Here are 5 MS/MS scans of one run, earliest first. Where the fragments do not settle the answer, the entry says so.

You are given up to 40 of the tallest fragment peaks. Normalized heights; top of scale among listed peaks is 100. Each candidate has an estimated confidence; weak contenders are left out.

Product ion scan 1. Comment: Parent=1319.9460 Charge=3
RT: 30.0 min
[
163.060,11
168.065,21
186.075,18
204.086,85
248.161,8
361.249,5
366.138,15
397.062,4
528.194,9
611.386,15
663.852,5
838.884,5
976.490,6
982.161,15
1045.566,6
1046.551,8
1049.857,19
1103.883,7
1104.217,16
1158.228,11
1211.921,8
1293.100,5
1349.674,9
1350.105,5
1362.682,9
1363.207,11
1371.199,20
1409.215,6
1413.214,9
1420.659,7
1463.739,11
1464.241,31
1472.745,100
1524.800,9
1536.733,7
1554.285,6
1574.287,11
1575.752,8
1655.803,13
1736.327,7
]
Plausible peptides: unidentified

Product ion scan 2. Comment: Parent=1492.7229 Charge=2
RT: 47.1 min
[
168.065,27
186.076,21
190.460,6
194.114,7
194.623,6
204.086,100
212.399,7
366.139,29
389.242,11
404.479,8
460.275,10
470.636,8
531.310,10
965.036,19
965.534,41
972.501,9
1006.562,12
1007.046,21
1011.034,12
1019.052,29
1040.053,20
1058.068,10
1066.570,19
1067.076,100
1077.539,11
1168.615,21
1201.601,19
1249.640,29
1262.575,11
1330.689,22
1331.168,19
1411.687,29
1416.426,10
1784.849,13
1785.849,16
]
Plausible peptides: unknown

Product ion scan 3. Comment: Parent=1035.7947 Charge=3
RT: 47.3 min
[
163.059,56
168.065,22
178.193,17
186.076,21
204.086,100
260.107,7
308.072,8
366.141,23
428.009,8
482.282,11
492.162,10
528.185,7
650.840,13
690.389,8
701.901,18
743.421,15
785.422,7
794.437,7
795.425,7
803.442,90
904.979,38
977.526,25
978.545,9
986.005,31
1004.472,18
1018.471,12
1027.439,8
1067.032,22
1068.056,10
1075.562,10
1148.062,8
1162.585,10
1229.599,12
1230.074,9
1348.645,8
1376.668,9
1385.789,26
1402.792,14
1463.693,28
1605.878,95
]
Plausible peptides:
1. IVN(+1702.58)VSSLAHHLGR | 90%
Theoretical neutral mass: 3104.3654 Da
Matched intensity: 62%
Order not shown by the fragments: I1-V4, S5-L7, A8-H9, H10-R13
Peaks accounted for:
HexNAc-2H2O 168.065
HexNAc-H2O 186.076
HexNAc 204.086
HexHexNAc 366.141
y4 482.282
Hex2HexNAc 528.185
y6 690.389
Y0^2 701.901
Y1^2 803.442
Y2^2 904.979
y9 977.526
Y3^2 986.005
Y4^2 1067.032
Y5^2 1148.062
Y0 1402.792
Y1 1605.878

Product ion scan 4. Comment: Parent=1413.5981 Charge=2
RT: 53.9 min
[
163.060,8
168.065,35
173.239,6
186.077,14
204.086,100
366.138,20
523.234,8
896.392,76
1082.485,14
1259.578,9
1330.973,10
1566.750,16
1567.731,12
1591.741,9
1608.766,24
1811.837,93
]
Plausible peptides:
1. LVAN(+1216.42)ESVPFETSC(+57.02)R picked at isotope +1 | 90%
Theoretical neutral mass: 2824.1842 Da
Matched intensity: 85%
Order not shown by the fragments: L1-E5, S6-V7, P8-E10, T11-R14
Peaks accounted for:
HexNAc-2H2O 168.065
HexNAc-H2O 186.077
HexNAc 204.086
HexHexNAc 366.138
y4 523.234
y7 896.392
y9 1082.485
Y0 1608.766
Y1 1811.837

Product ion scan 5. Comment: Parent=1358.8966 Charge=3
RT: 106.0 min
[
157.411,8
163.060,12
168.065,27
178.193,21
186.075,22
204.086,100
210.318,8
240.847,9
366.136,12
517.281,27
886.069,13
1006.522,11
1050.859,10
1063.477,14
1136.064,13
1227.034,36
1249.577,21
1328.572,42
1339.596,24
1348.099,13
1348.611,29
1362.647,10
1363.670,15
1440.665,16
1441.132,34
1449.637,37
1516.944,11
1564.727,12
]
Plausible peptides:
1. ELPGVC(+57.02)N(+1378.48)ETMMALWEEC(+57.02)KPC(+57.02)LK picked at isotope +1 | 90%
Theoretical neutral mass: 4072.6741 Da
Matched intensity: 59%
Order not shown by the fragments: E1-L2, P3-M10, M11-A12, E15-K18, P19-K22
Peaks accounted for:
HexNAc-2H2O 168.065
HexNAc-H2O 186.075
HexNAc 204.086
HexHexNAc 366.136
y4 517.281
y8 1063.477
y20^2 1227.034
y9 1249.577
Y0^2 1348.099
Y0^2 isotope 1348.611
y10 1362.647
Y1^2 1449.637
y12 1564.727

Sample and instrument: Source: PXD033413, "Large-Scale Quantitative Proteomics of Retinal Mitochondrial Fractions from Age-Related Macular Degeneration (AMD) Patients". Species: Homo sapiens. Recorded for this sample: material: retinal pigment epithelium, organelle-enriched fraction; clinical group: early AMD (Minnesota Grading System stage 2). Proteins were proteolysed with trypsin. Instrument of acquisition: Orbitrap Fusion Lumos.